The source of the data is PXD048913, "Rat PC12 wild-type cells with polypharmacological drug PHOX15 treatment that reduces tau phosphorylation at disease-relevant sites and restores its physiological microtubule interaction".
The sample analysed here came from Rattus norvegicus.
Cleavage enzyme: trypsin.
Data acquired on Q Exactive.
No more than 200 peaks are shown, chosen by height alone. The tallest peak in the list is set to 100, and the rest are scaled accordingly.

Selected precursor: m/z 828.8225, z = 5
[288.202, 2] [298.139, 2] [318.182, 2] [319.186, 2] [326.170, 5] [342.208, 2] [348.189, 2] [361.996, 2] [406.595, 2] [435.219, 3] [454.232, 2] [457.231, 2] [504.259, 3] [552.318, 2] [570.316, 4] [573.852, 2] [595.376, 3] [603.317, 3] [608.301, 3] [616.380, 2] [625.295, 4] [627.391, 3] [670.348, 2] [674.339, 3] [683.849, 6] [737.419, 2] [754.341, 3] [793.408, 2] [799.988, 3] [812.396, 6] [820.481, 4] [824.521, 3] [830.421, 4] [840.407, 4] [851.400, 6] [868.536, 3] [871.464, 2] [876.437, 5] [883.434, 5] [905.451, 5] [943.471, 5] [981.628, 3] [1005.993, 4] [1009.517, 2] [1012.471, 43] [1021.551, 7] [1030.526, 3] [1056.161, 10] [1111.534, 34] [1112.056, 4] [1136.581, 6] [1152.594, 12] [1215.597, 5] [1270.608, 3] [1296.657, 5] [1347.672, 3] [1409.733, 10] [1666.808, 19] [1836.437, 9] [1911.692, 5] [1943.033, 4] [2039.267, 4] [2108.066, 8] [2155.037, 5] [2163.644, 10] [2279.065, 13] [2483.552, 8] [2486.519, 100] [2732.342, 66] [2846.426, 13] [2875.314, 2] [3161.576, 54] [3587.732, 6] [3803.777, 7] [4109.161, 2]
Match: SVHPYEVAEVIALPVEQGNPPYLHWVHQVTESVSGSGK - probable
Modifications: none; Chemical formula: C188H283N49O57; Error: +0.2 ppm; Cleavages seen: 11 of 37; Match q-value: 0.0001; Protein match: Protein CutA (Cuta, Q6MGD0); Residues: 137-174; Measured neutral mass: 4139.076 Da; Residues whose order the peaks leave open: S1-V7, I11-L13, P14-N19, P21-V26, H27-V29, T30-V33, G35-K38
Ions assigned: {"2732.342": "y25", "1012.471": "b9", "1111.534": "b10", "2108.066": "y19", "851.400": "y9", "812.396": "b7", "326.170": "int. PVE", "883.434": "b8", "1215.597": "y12", "1296.657": "y13-H2O", "625.295": "int. PVEQGN", "1005.993": "y18^2+", "608.301": "y12^2+", "603.317": "y7-H2O", "435.219": "y5", "454.232": "int. PVEQ", "348.189": "y4"}